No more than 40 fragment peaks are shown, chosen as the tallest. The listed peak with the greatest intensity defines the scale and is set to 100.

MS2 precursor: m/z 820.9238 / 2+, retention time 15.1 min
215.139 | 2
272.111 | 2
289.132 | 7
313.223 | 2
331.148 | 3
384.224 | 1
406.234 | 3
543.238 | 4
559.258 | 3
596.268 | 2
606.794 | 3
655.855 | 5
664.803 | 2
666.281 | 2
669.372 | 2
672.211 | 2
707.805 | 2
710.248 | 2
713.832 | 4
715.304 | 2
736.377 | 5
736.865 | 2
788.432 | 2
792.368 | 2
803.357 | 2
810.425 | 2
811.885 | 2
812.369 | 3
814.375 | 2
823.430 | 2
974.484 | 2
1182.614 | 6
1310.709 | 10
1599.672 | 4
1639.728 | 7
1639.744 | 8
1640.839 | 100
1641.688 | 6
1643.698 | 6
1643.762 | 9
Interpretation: AVC(+57.02)KPLYELQYTR, 90%
Modifications: carbamidomethylation on C3 | Bond coverage: 3 of 12 | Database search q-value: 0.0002 | Measured neutral mass: 1639.833 Da | Order not fixed by the main ion series: A1-C3, P5-L6, Y7-R13
Fragment matches: 1182.614 -> y9+ | 1310.709 -> y10+ | 655.855 -> y10++ | 331.148 -> b3+ | 669.372 -> b6+ | 1640.839 -> parent+

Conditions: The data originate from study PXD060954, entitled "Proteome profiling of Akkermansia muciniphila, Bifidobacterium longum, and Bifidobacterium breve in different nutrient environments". Sampled organism(s): Akkermansia muciniphila ATCC BAA-835. Conditions of this sample: strain: ATCC BAA-835; treatment: monoculture; medium: BHI base medium; material: cell pellet; time: 24 h. Enzyme used for proteolysis: trypsin. Measurements were performed with timsTOF Pro as the instrument.